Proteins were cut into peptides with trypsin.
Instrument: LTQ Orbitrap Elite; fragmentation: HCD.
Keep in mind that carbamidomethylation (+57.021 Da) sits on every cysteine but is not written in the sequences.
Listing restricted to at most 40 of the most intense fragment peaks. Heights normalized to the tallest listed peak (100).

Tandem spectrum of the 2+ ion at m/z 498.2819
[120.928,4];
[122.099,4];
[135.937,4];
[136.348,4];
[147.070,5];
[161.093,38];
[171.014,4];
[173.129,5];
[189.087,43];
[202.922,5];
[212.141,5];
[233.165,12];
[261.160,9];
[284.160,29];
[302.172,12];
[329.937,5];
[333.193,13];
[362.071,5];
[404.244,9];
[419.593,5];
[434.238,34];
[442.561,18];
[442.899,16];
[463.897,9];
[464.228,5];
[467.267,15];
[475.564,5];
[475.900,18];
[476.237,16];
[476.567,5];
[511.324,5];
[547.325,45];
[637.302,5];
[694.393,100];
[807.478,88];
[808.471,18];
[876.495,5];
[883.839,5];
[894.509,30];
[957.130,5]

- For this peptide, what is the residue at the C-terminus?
  Lysine, K.

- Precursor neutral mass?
  A neutral mass of 994.549 Da follows from (m/z − 1.00728) × 2.

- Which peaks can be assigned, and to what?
  y2 +WK = 333.193, y3 +T = 434.238, y4 +I = 547.325, y5 +F = 694.393, y6 +L = 807.478, y6++ = 404.244, y7 +S = 894.509, b2 +TS = 189.087, b3 +L = 302.172, y7-H2O = 876.495, b3-H2O = 284.160, a2 = 161.093, LF-CO internal = 233.165, LF internal = 261.160

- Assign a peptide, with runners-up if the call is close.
  TSLFITWK (0.99)

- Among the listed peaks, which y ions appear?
  y2, y3, y4, y5, y6 and y7.

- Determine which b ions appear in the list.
  b2 and b3.